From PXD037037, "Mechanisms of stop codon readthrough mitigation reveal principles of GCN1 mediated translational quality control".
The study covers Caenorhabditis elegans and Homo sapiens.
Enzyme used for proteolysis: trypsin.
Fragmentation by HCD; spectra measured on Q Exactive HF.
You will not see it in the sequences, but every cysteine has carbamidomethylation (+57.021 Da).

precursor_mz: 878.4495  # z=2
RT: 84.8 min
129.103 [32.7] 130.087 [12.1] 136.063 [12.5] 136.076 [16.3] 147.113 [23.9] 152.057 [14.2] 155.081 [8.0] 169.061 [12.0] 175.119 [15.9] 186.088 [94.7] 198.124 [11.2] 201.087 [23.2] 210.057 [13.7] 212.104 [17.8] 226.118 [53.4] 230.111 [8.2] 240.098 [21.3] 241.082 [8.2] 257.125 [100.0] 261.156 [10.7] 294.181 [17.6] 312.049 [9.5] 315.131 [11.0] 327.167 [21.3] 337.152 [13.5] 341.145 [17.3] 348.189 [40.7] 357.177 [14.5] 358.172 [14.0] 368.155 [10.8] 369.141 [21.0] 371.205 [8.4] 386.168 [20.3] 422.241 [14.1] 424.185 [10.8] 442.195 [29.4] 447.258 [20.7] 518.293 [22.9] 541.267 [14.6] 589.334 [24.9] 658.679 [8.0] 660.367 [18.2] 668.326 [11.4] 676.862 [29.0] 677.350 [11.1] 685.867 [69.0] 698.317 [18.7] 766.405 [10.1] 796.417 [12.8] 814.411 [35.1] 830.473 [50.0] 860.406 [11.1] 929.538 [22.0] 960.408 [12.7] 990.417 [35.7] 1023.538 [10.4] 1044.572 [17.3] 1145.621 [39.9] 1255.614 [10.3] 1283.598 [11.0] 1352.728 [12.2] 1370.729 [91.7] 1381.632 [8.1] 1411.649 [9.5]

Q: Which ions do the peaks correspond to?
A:
mz,ion
129.10,y1-18
130.09,y1-17
147.11,y1
169.06,b2-17
186.09,b2
198.12,int PQ-28
201.09,int AE
226.12,int PQ
240.10,b3-17
257.13,b3
261.16,y2
315.13,int NAE
327.17,int PQT
348.19,y3
358.17,a4
368.16,b4-18
369.14,b4-17
386.17,b4
442.20,int PQTD
447.26,y4
518.29,y5
541.27,int PQTDV
589.33,y6
660.37,y7
676.86,y14-18^2
677.35,y14-17^2
685.87,y14^2
830.47,y9
929.54,y10
1044.57,y11
1145.62,y12
1352.73,y14-18
1370.73,y14

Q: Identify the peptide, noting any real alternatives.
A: ANAEPQTDVGLAAAVSNK
Chance of being right: 99%
Runners-up: nothing close

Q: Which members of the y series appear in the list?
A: y1, y2, y3, y4, y5, y6, y7, y9, y10, y11, y12 and y14.